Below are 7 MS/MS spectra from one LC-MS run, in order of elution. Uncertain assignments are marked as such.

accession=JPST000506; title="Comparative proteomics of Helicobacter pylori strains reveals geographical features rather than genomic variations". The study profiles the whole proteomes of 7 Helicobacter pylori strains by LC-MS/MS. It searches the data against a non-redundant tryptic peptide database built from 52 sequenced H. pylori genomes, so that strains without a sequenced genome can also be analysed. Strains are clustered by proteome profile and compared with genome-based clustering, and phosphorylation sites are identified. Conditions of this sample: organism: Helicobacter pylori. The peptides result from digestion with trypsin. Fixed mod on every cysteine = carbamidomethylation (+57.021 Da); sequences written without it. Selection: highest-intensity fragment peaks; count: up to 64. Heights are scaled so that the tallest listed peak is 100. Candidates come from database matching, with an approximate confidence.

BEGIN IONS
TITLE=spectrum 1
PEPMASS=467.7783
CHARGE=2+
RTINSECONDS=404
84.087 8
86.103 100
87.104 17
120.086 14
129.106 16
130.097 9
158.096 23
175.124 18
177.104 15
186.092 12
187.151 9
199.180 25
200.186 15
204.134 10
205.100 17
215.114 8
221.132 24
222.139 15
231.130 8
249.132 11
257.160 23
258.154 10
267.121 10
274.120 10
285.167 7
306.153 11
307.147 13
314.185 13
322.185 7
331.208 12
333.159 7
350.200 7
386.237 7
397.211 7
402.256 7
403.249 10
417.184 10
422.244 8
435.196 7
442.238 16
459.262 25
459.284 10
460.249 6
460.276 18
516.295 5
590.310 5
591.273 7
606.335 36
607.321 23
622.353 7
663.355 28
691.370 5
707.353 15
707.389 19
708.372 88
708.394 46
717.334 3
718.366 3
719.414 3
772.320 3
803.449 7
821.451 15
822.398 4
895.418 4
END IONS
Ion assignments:
- y1-17, 158.096
- y1, 175.124
- internal GAG, 186.092
- a2, 199.180
- y2-17, 257.160
- y3-17, 314.185
- y3, 331.208
- internal FGAG, 333.159
- y4, 402.256
- y5-17, 442.238
- y5, 459.262
- y6, 606.335
- y7, 707.389
- y7 iso1, 708.394
- y8-17, 803.449
Plausible peptides:
  IITFGAGVR selected as M+1 (confidence 0.99)

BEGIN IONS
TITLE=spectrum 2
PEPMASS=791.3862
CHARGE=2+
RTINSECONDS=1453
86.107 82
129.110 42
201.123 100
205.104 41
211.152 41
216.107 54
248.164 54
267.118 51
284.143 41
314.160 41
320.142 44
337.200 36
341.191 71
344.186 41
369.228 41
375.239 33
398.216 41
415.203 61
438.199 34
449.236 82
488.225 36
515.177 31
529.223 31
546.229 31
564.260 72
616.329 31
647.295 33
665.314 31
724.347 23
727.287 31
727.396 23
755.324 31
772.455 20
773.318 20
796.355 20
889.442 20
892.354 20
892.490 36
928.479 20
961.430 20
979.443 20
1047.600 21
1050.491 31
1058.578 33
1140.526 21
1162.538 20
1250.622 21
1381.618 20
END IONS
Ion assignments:
- b2, 201.123
- y2, 248.164
- b3-18, 314.160
- y3-18, 344.186
- y8-17^2, 438.199
- y4, 449.236
- y5, 564.260
- y6-18, 647.295
- y6, 665.314
- y9-18, 961.430
- y9, 979.443
- y10, 1050.491
- y12, 1250.622
- y13, 1381.618
Plausible peptides:
  VTMSLASINTN[Deamidated]SNTK (confidence 0.85)
  VTMSLASINTNSN[Deamidated]TK (confidence 0.10)
Localization is not certain.

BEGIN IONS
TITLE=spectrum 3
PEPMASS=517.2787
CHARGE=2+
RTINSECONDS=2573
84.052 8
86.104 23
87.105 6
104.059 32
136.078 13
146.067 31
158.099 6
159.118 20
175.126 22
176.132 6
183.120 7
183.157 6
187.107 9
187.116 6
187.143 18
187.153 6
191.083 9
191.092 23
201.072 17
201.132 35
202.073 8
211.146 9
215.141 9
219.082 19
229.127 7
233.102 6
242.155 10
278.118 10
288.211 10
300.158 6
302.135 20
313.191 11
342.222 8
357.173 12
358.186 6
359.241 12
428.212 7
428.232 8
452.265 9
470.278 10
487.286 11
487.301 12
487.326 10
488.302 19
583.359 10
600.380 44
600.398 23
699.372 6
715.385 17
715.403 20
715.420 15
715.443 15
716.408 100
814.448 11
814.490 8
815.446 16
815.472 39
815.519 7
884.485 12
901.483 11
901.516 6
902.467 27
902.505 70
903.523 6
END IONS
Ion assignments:
- y1-17, 158.099
- y1, 175.126
- y1 iso1, 176.132
- a2, 191.083
- b2-18, 201.072
- b2, 219.082
- y2, 288.211
- internal SVD, 302.135
- internal IQA, 313.191
- y3-17, 342.222
- internal DIQ, 357.173
- y3, 359.241
- internal DIQA, 428.212
- y4-17, 470.278
- y4, 487.301
- y5-17, 583.359
- y5, 600.380
- y6, 715.403
- y6 iso1, 716.408
- y7, 814.490
- y8-17, 884.485
- y8, 901.516
- y8 iso1, 902.505
- y8 iso2, 903.523
Plausible peptides:
  MSVDIQALR selected as M+1 (confidence 0.99)

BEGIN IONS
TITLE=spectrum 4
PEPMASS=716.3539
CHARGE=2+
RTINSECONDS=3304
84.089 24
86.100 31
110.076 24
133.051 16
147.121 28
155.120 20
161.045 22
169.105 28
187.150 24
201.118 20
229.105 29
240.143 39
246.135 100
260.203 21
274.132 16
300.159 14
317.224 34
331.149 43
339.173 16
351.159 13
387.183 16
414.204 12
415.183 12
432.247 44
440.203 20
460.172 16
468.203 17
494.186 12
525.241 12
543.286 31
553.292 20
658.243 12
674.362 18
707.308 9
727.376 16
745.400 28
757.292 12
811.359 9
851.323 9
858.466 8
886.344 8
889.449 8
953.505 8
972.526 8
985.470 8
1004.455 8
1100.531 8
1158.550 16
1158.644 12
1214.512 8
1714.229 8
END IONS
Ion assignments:
- a2, 246.135
- y2, 260.203
- b2, 274.132
- internal LGE, 300.159
- y3, 317.224
- b3, 331.149
- internal LGEN, 414.204
- internal LEN[Deamidated]G, 415.183
- y4, 432.247
- b4, 460.172
- y5-18, 543.286
- y6, 674.362
- y7-18, 727.376
- y7, 745.400
- y8, 858.466
- y9, 972.526
- y11, 1158.644
Plausible peptides:
  CLGENLALEN[Deamidated]GLK (confidence 0.99)

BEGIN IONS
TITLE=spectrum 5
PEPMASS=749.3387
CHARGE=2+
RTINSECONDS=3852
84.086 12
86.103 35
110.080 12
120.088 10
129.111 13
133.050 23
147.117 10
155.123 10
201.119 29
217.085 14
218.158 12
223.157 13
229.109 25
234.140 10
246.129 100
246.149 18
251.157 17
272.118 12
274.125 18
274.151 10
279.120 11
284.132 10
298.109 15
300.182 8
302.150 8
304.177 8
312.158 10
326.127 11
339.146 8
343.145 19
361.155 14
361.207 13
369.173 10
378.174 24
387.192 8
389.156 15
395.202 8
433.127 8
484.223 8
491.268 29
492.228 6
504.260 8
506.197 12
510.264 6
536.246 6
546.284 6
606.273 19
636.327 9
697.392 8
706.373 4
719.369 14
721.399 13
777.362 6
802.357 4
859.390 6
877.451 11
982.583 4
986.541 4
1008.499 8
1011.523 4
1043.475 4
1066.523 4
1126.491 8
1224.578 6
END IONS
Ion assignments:
- y1, 147.117
- y2-17, 201.119
- y2, 218.158
- a2, 246.129
- b2, 274.125
- b3-18, 343.145
- b3, 361.155
- y3, 378.174
- y7-17^2, 387.192
- internal DLC, 389.156
- y4, 491.268
- y5, 606.273
- y6, 719.369
- y8, 877.451
- y9, 1008.499
- y11, 1224.578
Plausible peptides:
  CLSEMSAIDLCAK (confidence 0.99)

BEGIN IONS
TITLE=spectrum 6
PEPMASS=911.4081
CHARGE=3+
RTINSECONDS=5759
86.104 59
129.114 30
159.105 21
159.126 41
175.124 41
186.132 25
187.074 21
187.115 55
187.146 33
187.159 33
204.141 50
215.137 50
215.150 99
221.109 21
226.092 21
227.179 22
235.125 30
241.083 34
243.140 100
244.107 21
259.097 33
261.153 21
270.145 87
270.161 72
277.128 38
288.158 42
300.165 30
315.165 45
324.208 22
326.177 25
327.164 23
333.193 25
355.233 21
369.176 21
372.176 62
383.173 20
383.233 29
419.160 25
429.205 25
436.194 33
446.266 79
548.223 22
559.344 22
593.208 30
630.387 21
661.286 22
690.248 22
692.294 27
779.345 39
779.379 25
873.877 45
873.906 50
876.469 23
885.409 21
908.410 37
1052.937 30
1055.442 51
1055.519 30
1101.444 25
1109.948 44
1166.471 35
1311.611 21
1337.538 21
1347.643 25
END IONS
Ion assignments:
- Imm-R, 129.114
- y1, 175.124
- b3-18, 270.145
- b3, 288.158
- b4-18, 383.233
- y3-17, 419.160
- y3, 436.194
- y4-17, 548.223
- y5-17, 661.286
- y6, 779.379
- y13^2, 873.877
- y7, 908.410
- y16^2, 1052.937
- y8, 1055.519
- y17-17^2, 1101.444
- y17^2, 1109.948
- y18^2, 1166.471
Plausible peptides:
  SVTLINNEN[Deamidated]NERYEFETIECTR (confidence 0.50)
  SVTLINN[Deamidated]ENNERYEFETIECTR (confidence 0.30)
Localization is not certain.

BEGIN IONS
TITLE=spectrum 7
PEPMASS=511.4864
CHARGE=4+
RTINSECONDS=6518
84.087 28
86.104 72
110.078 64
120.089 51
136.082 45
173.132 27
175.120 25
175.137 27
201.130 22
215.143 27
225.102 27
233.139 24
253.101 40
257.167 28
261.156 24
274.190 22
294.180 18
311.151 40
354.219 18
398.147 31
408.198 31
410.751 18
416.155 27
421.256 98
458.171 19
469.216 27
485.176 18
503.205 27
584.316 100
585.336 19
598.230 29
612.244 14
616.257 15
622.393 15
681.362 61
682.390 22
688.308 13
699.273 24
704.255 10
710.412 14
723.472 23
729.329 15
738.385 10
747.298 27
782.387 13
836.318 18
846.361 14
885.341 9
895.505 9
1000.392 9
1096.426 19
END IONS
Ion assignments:
- y1, 175.120
- y2-17, 257.167
- y2, 274.190
- b3-18, 398.147
- b3, 416.155
- y3, 421.256
- internal HSLM, 469.216
- b4-18, 485.176
- b4, 503.205
- y4, 584.316
- b5, 616.257
- y5, 681.362
- b6-18, 729.329
- b6, 747.298
- b9-17, 1096.426
Plausible peptides:
  YDHSLMHNDFTPYFVR selected as M+1 (confidence 0.90)
  YDHSLMHN[Deamidated]DFTPYFVR (confidence 0.05)
The 1 Da shift has two readings: isotope or deamidation.